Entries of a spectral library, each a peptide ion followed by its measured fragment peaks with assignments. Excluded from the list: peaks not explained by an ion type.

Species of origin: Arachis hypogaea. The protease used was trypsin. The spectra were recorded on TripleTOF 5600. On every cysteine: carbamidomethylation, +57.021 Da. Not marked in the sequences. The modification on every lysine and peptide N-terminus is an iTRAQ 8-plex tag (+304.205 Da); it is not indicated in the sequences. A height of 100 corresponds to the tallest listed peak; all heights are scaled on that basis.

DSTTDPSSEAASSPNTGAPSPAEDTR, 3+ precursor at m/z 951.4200
moz:175.118 ab:14 id:y1
moz:185.091 ab:13 id:PS internal
moz:276.164 ab:67 id:y2
moz:313.151 ab:19 id:PNT internal
moz:391.196 ab:9 id:y3
moz:413.168 ab:12 id:PAED internal
moz:420.241 ab:27 id:b1
moz:507.269 ab:13 id:b2
moz:608.315 ab:15 id:b3
moz:647.806 ab:8 id:y13-H2O 2+
moz:688.325 ab:39 id:y6
moz:709.354 ab:11 id:b4
moz:806.384 ab:11 id:b5-H2O
moz:824.402 ab:100 id:b5
moz:855.398 ab:11 id:y8-NH3
moz:872.421 ab:95 id:y8
moz:943.466 ab:20 id:y9
moz:1095.525 ab:9 id:b8
moz:1101.533 ab:18 id:y11
moz:1224.546 ab:10 id:b9
moz:1295.584 ab:11 id:b10
moz:1312.600 ab:22 id:y13
moz:1366.631 ab:10 id:b11
moz:1399.652 ab:16 id:y14
moz:1435.645 ab:8 id:b12-H2O
moz:1486.666 ab:12 id:y15
Match confidence: firm

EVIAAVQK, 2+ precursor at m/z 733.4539
moz:434.256 ab:20 id:b1
moz:451.316 ab:9 id:y1
moz:505.332 ab:3 id:a2
moz:533.315 ab:11 id:b2
moz:562.358 ab:3 id:y2-NH3
moz:579.378 ab:5 id:y2
moz:618.402 ab:3 id:a3
moz:646.399 ab:7 id:b3
moz:678.451 ab:3 id:y3
moz:717.456 ab:9 id:b4
moz:749.493 ab:4 id:y4
moz:788.489 ab:7 id:b5
moz:820.533 ab:6 id:y5
moz:887.545 ab:1 id:b6
moz:933.604 ab:3 id:y6
moz:1015.635 ab:3 id:y7-NH3
moz:1032.683 ab:3 id:y7
moz:1465.918 ab:100 id:precursor
Match confidence: firm